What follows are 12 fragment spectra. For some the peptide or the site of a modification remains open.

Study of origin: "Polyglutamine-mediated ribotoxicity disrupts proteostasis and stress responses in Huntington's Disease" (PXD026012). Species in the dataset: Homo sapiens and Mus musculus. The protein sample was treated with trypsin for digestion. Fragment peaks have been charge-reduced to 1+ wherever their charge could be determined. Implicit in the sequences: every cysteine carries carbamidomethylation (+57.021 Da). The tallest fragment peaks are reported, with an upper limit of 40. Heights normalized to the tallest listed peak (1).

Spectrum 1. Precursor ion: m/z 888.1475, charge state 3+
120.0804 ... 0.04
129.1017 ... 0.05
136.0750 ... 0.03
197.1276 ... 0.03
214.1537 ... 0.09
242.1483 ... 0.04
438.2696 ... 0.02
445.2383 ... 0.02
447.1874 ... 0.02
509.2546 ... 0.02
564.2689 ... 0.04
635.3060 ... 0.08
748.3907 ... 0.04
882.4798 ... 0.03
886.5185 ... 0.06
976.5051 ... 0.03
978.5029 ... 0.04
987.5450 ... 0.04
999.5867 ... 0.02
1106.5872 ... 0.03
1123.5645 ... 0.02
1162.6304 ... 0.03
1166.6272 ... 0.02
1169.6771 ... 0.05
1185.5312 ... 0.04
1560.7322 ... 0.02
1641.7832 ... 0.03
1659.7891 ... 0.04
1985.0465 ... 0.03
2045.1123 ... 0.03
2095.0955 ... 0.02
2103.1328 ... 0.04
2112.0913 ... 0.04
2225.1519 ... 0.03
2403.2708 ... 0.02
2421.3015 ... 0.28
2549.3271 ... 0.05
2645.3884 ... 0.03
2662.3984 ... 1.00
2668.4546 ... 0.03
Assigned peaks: 509.25 y5 | 978.50 y9 | 1106.59 y10 | 987.55 y18++ | 2103.13 y19 | 2549.33 y22 | 447.19 b3 | 129.10 y1-H2O | 1162.63 b20-H2O++ | 882.48 precursor-NH3+++ | 2662.40 precursor
Assignment: IW[+31.9898]DLEGKIIVDELKQEVISTSSK
Conf.: 40%
Precursor neutral mass: 2661.421 Da

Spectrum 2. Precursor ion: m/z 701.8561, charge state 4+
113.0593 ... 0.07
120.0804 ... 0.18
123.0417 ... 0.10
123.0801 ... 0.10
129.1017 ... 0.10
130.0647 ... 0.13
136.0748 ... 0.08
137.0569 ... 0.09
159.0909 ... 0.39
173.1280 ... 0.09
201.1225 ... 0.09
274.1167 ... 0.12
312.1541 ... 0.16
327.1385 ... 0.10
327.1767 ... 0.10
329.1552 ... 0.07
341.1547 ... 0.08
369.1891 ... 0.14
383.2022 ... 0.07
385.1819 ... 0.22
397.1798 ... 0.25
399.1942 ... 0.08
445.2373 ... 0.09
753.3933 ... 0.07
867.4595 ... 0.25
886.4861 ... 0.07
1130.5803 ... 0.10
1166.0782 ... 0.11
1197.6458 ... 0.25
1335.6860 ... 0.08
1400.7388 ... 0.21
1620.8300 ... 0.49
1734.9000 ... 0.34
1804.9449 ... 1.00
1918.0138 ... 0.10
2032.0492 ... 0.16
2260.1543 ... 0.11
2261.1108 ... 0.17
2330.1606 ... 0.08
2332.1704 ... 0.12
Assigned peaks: -
Assignment: unidentified
Precursor neutral mass: 2803.395 Da

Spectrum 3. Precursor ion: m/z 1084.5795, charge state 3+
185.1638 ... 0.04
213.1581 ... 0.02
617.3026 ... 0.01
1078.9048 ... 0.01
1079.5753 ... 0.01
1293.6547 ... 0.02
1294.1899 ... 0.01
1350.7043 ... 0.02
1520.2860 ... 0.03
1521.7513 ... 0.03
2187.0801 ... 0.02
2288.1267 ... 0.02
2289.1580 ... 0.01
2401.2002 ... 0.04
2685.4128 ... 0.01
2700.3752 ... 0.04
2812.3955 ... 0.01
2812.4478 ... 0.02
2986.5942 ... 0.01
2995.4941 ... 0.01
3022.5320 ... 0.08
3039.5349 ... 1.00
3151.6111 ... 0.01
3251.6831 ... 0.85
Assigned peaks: -
Assignment: unidentified
Precursor neutral mass: 3250.717 Da

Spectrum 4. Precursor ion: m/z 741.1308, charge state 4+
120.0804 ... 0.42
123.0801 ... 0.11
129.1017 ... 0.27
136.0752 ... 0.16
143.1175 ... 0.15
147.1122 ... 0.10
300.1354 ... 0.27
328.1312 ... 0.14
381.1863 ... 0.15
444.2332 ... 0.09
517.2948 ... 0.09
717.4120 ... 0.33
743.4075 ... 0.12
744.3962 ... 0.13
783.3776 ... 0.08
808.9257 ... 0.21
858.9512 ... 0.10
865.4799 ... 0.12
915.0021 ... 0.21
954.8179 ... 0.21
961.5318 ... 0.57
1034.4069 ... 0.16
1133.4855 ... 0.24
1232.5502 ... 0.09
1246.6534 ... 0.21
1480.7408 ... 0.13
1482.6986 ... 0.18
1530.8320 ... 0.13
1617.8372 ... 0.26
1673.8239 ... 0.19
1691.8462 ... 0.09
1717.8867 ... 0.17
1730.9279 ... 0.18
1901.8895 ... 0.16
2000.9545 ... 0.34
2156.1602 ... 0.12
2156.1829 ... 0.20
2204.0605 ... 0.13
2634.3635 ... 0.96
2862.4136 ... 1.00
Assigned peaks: -
Assignment: not identified
Precursor neutral mass: 2960.494 Da

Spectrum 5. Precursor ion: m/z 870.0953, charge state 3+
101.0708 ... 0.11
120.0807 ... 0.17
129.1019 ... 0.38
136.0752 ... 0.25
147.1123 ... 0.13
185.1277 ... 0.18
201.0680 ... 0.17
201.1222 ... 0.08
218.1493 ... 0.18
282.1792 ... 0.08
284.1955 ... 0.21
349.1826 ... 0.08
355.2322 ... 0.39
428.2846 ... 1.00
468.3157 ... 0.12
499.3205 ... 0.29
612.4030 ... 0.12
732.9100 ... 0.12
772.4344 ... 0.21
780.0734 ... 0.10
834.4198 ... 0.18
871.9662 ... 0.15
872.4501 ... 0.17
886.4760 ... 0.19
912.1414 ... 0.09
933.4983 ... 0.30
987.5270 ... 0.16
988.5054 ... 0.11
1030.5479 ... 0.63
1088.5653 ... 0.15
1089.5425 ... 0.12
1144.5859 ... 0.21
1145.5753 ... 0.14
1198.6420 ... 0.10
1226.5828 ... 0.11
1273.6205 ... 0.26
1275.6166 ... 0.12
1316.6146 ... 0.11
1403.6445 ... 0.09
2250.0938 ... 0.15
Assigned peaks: -
Assignment: not identified
Precursor neutral mass: 2607.264 Da

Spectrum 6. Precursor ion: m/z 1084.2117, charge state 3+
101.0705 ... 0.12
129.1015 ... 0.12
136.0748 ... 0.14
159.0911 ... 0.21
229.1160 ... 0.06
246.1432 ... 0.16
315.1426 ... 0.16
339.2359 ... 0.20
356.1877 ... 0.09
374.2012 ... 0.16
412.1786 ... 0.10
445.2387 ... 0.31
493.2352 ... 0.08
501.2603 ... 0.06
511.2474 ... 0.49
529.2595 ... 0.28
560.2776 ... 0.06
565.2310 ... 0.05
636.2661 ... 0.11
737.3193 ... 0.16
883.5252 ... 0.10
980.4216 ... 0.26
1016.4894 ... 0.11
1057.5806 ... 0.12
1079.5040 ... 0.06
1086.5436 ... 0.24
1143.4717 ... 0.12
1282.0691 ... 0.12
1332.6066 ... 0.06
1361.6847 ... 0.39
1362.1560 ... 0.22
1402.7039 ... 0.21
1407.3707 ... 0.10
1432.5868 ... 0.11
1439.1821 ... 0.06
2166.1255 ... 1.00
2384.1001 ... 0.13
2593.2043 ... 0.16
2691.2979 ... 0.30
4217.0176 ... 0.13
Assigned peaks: 246.14 y2 | 374.20 y3 | 560.28 y4 | 1361.68 y24++ | 529.26 b6 | 2691.30 b26 | 229.12 y2-NH3 | 356.19 y3-H2O | 1402.70 y25-NH3++ | 412.18 b5-H2O | 511.25 b6-H2O | 1086.54 b20-NH3++ | 501.26 a6 | 101.07 immonium Q | 159.09 immonium W
Assignment: SGSPTVPIK[+68.0262]PPCIPNGKENFSGGTSLWQNI
Conf.: 15%
Other contenders: SGSPTVPIKPPCIPNGK[+68.0262]ENFSGGTSLWQNI, probability 15%
The fragments leave the site open.
Precursor neutral mass: 3249.613 Da

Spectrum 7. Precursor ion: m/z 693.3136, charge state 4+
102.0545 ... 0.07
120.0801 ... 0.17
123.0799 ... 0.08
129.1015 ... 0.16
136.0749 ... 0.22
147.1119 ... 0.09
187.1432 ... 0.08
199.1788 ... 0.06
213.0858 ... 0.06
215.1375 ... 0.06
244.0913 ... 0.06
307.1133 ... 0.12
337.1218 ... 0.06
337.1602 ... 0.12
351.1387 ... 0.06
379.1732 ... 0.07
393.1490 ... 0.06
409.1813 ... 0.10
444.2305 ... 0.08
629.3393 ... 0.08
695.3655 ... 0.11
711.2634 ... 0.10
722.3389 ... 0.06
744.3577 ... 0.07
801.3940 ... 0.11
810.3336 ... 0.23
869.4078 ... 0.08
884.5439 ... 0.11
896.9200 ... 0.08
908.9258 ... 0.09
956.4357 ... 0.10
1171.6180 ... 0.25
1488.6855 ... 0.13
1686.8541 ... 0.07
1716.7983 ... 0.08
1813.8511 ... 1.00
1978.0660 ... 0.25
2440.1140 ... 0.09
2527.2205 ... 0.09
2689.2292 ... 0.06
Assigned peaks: 147.11 y1 | 1488.69 y11 | 801.39 y12++ | 1716.80 y13 | 1813.85 y14 | 711.26 b5 | 810.33 b6 | 129.10 y1-H2O | 2440.11 y19-CH4SO | 102.05 a1 | 213.09 int. PD | 120.08 immonium F | 136.07 immonium Y
Assignment: EHPW[+31.9898]EVM[+15.9949]PDLYFYRDPEEIEK
Conf.: 35%
Precursor neutral mass: 2769.225 Da

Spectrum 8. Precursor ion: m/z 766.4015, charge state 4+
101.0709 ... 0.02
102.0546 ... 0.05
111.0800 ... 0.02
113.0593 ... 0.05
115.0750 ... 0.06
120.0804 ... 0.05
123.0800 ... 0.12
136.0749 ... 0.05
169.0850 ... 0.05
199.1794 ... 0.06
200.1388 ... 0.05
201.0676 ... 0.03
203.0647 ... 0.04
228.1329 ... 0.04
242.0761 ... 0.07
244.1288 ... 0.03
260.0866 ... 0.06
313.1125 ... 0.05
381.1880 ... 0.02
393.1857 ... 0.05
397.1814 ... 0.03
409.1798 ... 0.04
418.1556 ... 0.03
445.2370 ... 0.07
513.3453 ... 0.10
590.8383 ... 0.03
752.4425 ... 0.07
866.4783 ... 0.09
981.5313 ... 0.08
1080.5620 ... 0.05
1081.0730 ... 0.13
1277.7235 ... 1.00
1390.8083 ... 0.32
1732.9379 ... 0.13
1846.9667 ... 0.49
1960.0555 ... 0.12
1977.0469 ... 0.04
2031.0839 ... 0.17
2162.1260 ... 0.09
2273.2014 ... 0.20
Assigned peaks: -
Assignment: not identified
Precursor neutral mass: 3061.577 Da

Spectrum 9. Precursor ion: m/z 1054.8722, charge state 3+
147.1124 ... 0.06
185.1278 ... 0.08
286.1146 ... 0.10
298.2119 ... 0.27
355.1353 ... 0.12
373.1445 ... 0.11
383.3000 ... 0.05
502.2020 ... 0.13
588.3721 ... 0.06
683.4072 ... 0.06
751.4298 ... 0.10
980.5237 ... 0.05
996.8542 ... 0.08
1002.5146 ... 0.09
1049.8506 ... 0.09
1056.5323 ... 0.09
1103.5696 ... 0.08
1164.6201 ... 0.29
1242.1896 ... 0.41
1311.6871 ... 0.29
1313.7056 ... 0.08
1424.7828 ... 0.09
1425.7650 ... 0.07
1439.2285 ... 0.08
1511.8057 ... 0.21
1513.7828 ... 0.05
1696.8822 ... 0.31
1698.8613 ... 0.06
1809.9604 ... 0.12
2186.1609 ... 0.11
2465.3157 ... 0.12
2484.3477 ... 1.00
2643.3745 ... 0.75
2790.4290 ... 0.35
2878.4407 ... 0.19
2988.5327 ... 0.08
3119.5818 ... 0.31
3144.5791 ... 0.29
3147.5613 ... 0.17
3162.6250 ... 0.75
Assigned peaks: 147.11 y1 | 1103.57 y10 | 2186.16 y19 | 1242.19 y22++ | 2643.37 y23 | 2790.43 y24 | 1439.23 y25++ | 1002.51 y26+++ | 286.11 b2 | 373.14 b3 | 2465.32 y22-H2O | 1313.71 y23-NH3++ | 2988.53 y26-NH3 | 355.14 b3-H2O | 502.20 b4-H2O
Assignment: [+43.0058]-NQSFCPTVNLDKLWTLVSEQTRVNAAK
Conf.: 40%
Precursor neutral mass: 3161.595 Da

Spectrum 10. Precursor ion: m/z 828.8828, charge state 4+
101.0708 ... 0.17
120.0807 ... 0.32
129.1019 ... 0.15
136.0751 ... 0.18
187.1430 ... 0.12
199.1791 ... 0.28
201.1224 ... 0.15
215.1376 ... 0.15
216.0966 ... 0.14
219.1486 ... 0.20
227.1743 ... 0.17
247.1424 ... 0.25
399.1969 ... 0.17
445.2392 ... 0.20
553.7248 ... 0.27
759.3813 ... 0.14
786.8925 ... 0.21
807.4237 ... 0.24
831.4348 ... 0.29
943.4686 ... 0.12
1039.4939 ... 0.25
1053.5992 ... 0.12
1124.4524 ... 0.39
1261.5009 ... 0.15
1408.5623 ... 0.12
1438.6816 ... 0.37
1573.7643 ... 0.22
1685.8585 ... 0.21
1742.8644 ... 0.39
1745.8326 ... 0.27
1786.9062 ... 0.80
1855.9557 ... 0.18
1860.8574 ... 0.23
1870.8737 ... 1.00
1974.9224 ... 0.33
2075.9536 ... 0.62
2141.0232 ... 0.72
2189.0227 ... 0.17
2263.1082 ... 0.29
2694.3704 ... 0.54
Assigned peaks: 1745.83 y16 | 1860.86 y17 | 1974.92 y18 | 2075.95 y19 | 2189.02 y20 | 1124.45 b10 | 129.10 y1-H2O | 201.12 y2-NH3 | 1039.49 y9-NH3 | 553.72 b10-H2O++ | 101.07 immonium Q
Assignment: M[+31.9898]MVDKDGDVTITNDGATILSM[+15.9949]MDVDHQIAK
Conf.: 10%
Other contenders: M[+31.9898]MVDKDGDVTITNDGATILSMM[+15.9949]DVDHQIAK, probability 10%; MM[+31.9898]VDKDGDVTITNDGATILSM[+15.9949]MDVDHQIAK, probability 10%
The fragments leave the site open.
Precursor neutral mass: 3311.502 Da

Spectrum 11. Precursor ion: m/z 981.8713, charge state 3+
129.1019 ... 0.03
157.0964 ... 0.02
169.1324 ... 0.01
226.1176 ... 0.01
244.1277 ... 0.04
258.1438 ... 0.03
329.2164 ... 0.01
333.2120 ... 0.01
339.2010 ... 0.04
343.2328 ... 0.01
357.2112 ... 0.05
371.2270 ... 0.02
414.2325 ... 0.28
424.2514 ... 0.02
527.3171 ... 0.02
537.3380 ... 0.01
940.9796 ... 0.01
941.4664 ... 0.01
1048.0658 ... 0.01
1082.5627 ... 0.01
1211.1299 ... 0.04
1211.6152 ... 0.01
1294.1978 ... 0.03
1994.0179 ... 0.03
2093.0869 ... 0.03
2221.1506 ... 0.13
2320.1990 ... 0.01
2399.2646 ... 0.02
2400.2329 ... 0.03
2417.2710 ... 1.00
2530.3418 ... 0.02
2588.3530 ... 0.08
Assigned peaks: 333.21 y3 | 940.98 y17++ | 1994.02 y18 | 2093.09 y19 | 1082.56 y20++ | 2221.15 y21 | 2320.20 y22 | 2417.27 y23 | 2530.34 y24 | 1294.20 y25++ | 157.10 b1 | 244.13 b2 | 357.21 b3 | 414.23 b4 | 527.32 b5 | 2399.26 y23-H2O | 2400.23 y23-NH3 | 226.12 b2-H2O | 339.20 b3-H2O | 129.10 a1 | 329.22 a3 | 258.14 int. SLG | 371.23 int. SLGL | 424.25 int. PVGAV | 537.34 int. PVGAVI
Assignment: [+43.0058]-ISLGLPVGAVINCADNTGAKNLYIISVK
Conf.: 40%
Precursor neutral mass: 2942.592 Da

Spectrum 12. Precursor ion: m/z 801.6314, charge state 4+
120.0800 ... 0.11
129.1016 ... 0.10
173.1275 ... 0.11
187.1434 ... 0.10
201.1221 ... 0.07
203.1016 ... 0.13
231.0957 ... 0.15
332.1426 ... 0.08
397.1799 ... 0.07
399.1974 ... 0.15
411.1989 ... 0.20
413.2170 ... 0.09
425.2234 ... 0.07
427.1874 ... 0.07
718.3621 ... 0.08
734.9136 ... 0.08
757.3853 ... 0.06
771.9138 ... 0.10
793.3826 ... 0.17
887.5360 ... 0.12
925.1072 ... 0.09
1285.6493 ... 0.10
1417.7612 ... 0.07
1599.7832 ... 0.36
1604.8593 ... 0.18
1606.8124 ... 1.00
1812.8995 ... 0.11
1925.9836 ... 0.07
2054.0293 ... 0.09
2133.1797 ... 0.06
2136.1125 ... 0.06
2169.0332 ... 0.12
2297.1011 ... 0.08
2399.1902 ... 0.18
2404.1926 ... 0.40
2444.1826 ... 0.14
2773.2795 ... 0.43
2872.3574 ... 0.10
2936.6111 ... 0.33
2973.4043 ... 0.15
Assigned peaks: -
Assignment: none found
Precursor neutral mass: 3202.496 Da